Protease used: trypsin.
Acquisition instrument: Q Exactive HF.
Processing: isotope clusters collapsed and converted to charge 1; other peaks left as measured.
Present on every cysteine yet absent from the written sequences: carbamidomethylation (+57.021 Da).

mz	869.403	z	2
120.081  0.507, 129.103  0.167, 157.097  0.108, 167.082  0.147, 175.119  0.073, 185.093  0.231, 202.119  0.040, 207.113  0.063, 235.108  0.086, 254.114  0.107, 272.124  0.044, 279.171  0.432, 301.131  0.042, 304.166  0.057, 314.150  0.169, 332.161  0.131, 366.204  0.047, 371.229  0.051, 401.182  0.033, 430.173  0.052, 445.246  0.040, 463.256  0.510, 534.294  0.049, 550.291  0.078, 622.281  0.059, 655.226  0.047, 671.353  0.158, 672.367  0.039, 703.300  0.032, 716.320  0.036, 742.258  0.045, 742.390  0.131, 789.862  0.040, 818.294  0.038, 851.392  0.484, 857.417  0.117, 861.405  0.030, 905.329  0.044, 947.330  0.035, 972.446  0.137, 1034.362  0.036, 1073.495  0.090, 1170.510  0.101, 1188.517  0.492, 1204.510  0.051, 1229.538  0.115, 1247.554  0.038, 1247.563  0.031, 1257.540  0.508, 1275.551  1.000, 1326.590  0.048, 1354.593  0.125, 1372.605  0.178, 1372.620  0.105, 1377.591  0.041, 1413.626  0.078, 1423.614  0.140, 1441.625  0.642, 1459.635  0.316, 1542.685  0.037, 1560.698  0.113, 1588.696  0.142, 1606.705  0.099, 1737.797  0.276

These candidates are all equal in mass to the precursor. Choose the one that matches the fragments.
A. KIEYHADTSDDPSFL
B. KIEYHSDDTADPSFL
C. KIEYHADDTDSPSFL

KIEYHADDTDSPSFL, choice C. Per candidate, the matched b and y ions number 13 for A, 11 for B and 17 for C.

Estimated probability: 0.99
Peak identities: 1275.551 [b11]; 1441.625 [b13-H2O]; 463.256 [y4]; 1257.540 [b11-H2O]; 120.081 [imm. F]; 1188.517 [b10]; 279.171 [y2]; 1459.635 [b13]; 1737.797 [prec]; 185.093 [SP internal]; 1372.605 [b12]; 314.150 [PSF-H2O internal]; 671.353 [b5]; 167.082 [SP-H2O internal]; 1588.696 [b14-H2O]; 972.446 [b8]; 332.161 [PSF internal]; 742.390 [b6]; 1354.593 [b12-H2O]; 857.417 [b7]; 157.097 [SP-CO internal]; 254.114 [SPS-H2O internal]; 1170.510 [b10-H2O]; 1606.705 [b14]; 1073.495 [b9]; 235.108 [SF internal]; 550.291 [y5]; 207.113 [SF-CO internal]; 430.173 [EYH internal]; 1204.510 [y11]; 371.229 [b3]; 534.294 [b4]; 366.204 [y3]; 272.124 [SPS internal]; 301.131 [YH internal]; 445.246 [y4-H2O]; 1247.554 [a11]